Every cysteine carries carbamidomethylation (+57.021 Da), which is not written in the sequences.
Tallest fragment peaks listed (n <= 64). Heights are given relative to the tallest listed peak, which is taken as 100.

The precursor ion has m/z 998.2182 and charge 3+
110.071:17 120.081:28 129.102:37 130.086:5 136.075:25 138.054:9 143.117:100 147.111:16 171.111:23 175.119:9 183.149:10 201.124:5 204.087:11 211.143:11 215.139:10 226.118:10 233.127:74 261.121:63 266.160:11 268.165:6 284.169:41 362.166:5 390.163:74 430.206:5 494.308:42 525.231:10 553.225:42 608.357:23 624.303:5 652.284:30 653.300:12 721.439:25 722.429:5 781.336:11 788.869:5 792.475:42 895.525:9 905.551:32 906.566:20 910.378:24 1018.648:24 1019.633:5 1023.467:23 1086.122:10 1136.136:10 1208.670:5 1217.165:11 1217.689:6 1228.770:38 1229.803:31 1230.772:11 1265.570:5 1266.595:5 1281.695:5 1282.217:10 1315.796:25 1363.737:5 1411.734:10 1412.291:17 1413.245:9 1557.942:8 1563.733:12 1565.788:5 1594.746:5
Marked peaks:
147.111: y(1) +K
284.169: y(2) +H
494.308: y(4) +PI
608.357: y(5) +N
721.439: y(6) +L
792.475: y(7) +A
905.551: y(8) +L
1018.648: y(9) +L
1228.770: y(11) +PL
1315.796: y(12) +S
1557.942: y(14) +NK
1086.122: y(19)²⁺
1281.695: y(22)²⁺ +EYV
171.111: b(2) +GI
268.165: b(3) +P
129.102: y(1)-H2O
130.086: y(1)-NH3
266.160: y(2)-H2O
1208.670: y(21)-NH3²⁺
143.117: a(2)
183.149: internal IP-CO
211.143: internal IP
233.127: internal PY-CO
261.121: internal PY
390.163: internal PYE
553.225: internal PYEY
781.336: internal PYEYVE
110.071: immonium H
136.075: immonium Y
Proposed sequence: GIPYEYVEEILENKSPLLLALNPIHK
ID confidence: confident
Mass error: +0.2 ppm; Share of listed intensity explained: 68%; Bonds covered: 15 of 25; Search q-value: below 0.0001; Observed mass: 2991.633 Da; Stretches of unproven order: G1-I2, E5-V7, E8-E12, N13-K14, P16-L17, P23-I24

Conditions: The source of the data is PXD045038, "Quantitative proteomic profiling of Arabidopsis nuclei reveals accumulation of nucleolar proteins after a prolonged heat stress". The sample derives from Arabidopsis thaliana. Conditions of this sample: strain: Col-0; material: seedling nuclei; time: 15-day-old seedlings; medium: MS medium with 1% sucrose; extract: nuclear protein extract. Enzyme used for proteolysis: trypsin. Which instrument? Q Exactive Plus.